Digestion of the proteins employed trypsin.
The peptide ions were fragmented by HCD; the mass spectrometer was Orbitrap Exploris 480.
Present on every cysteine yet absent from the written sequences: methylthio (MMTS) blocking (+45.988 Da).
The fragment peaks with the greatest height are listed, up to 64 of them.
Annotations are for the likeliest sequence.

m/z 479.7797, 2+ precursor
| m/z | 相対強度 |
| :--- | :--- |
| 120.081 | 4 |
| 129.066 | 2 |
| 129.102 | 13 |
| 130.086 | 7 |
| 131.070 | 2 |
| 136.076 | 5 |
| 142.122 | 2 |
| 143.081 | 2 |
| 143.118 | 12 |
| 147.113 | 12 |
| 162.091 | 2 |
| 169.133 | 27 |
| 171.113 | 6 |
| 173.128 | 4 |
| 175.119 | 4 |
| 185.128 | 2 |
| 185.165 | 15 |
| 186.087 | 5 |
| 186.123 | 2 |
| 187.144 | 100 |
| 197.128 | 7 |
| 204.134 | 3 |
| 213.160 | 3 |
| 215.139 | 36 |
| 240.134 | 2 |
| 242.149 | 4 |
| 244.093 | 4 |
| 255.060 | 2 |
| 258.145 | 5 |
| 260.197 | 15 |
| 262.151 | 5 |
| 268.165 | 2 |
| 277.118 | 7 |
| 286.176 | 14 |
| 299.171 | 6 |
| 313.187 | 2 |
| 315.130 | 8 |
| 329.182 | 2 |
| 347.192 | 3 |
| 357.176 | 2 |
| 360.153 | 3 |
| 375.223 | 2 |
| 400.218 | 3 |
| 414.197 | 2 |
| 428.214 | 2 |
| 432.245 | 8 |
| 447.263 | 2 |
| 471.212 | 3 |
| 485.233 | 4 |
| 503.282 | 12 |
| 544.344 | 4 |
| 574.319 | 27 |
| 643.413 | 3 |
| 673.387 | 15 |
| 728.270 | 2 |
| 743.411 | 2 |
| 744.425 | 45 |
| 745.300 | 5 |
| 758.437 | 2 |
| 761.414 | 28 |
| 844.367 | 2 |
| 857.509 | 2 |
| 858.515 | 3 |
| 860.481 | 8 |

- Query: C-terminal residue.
  Lysine, written K.

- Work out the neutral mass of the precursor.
  Multiplying (m/z − 1.00728) by 2 gives a neutral mass of 957.545 Da.

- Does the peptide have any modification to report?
  The answer is no.

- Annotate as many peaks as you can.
  147.113 is y1, 260.197 is y2, 375.223 is y3, 432.245 is y4, 503.282 is y5, 574.319 is y6, 673.387 is y7, 744.425 is y8, 857.509 is y9, 215.139 is b2, 286.176 is b3, 129.102 is y1-H2O, 130.086 is y1-NH3, 197.128 is b2-H2O, 268.165 is b3-H2O, 187.144 is a2, 129.066 is internal AG, 143.081 is internal AA, 143.118 is internal AV-CO, 171.113 is internal AV, 185.128 is internal LA, 242.149 is internal AVA, 244.093 is internal AGD, 299.171 is internal VAAG, 313.187 is internal AVAA, 315.130 is internal AAGD, 357.176 is internal AGDL

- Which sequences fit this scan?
  #1 TLAVAAGDLK (99%)